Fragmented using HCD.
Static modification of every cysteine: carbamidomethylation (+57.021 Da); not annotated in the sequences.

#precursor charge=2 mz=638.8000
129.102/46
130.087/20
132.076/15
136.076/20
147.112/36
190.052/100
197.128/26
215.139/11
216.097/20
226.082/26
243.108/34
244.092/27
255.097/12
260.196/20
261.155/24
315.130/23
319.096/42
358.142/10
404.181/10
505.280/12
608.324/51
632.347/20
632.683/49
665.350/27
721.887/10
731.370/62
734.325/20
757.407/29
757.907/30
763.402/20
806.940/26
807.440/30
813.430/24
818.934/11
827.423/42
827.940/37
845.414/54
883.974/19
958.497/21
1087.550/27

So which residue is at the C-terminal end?
Lysine (K)

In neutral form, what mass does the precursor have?
M = (m/z − 1.00728) × 2 = 1275.585 Da.

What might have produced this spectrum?
1. [+42.0106]-M[+15.9949]EINPEMLNK - almost certain

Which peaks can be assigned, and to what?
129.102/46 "y1-H2O"
130.087/20 "y1-NH3"
132.076/15 "?"
136.076/20 "?"
147.112/36 "y1"
190.052/100 "b1"
197.128/26 "?"
215.139/11 "?"
216.097/20 "?"
226.082/26 "?"
243.108/34 "?"
244.092/27 "?"
255.097/12 "b2-CH4SO"
260.196/20 "?"
261.155/24 "y2"
315.130/23 "?"
319.096/42 "b2"
358.142/10 "internal-PEM"
404.181/10 "a3"
505.280/12 "y4"
608.324/51 "?"
632.347/20 "?"
632.683/49 "?"
665.350/27 "?"
721.887/10 "?"
731.370/62 "y6"
734.325/20 "?"
757.407/29 "?"
757.907/30 "?"
763.402/20 "?"
806.940/26 "?"
807.440/30 "?"
813.430/24 "?"
818.934/11 "?"
827.423/42 "?"
827.940/37 "?"
845.414/54 "y7"
883.974/19 "?"
958.497/21 "y8"
1087.550/27 "y9"

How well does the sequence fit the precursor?
The error is +1.2 ppm, given a calculated m/z of 638.7992.

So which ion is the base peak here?
The ion at m/z 190.052 is b1, corresponding to the first residue (M), charge 1+.

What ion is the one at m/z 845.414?
mz=845.414; ion=y7; description=the last 7 residues (NPEMLNK), charge 1+